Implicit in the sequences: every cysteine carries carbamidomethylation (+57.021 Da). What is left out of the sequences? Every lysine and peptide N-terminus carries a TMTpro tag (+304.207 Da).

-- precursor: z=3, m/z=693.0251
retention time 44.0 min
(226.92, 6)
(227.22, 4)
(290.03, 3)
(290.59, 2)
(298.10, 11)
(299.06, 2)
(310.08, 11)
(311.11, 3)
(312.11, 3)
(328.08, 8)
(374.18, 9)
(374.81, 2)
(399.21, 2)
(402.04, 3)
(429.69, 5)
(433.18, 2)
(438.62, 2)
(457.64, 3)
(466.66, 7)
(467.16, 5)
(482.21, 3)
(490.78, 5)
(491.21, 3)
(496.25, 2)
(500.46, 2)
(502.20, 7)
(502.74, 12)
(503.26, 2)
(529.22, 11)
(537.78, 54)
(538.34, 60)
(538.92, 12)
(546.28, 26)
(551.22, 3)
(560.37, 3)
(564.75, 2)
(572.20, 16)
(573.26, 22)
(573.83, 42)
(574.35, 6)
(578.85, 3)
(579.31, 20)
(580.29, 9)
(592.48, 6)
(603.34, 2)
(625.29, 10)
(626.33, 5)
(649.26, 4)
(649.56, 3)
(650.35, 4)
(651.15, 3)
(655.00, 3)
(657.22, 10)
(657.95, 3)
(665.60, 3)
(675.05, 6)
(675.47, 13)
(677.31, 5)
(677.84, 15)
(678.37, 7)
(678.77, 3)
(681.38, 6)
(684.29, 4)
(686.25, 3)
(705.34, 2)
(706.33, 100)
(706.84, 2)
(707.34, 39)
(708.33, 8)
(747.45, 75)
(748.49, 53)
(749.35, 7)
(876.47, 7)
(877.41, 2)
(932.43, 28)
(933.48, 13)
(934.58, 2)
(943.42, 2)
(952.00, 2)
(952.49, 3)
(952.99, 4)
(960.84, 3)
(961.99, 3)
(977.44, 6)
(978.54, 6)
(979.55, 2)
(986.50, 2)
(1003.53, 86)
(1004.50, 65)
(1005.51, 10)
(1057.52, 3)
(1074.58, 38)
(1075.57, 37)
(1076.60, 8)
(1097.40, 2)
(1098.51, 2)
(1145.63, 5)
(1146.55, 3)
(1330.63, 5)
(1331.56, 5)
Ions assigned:
m/z 312.11: y2
m/z 374.18: y7²⁺
m/z 433.18: b1
m/z 482.21: y4
m/z 529.22: y10-NH3²⁺ or y10-H2O²⁺
m/z 537.78: y10²⁺
m/z 573.26: y11²⁺ or b3-H2O
m/z 579.31: y5
m/z 580.29: y5 13C
m/z 650.35: y6
m/z 677.84: y13-NH3²⁺ or y13-H2O²⁺
m/z 706.33: b4
m/z 747.45: y7
m/z 876.47: y8
m/z 877.41: y8 13C
m/z 932.43: b6
m/z 933.48: b6 13C
m/z 952.00: b16²⁺
m/z 977.44: y9
m/z 986.50: b7-NH3
m/z 1003.53: b7
m/z 1004.50: b7 13C
m/z 1074.58: y10
m/z 1145.63: y11
m/z 1146.55: y11 13C
m/z 1330.63: b10
Leading candidate: QTGDPEAPTEPAPGLHR, confident
Chemical formula: C83[13C]7H142N24[15N]2O30
Precursor mass error: -1.3 ppm
Cleavages seen: 12 of 16
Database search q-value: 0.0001
From protein: histidine kinase (KY5_2150c, A0A291Q6J3)
Precursor neutral mass: 2076.053 Da

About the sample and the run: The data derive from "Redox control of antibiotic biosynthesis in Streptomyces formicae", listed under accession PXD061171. Species: Streptomyces formicae. The sample: material: whole-cell biomass; medium: SFM agar; time: 5 days growth. The protease here was trypsin. Spectra were acquired by CID fragmentation; the instrument was Orbitrap Eclipse. MS2 resolution: low (0.5 m/z tolerance).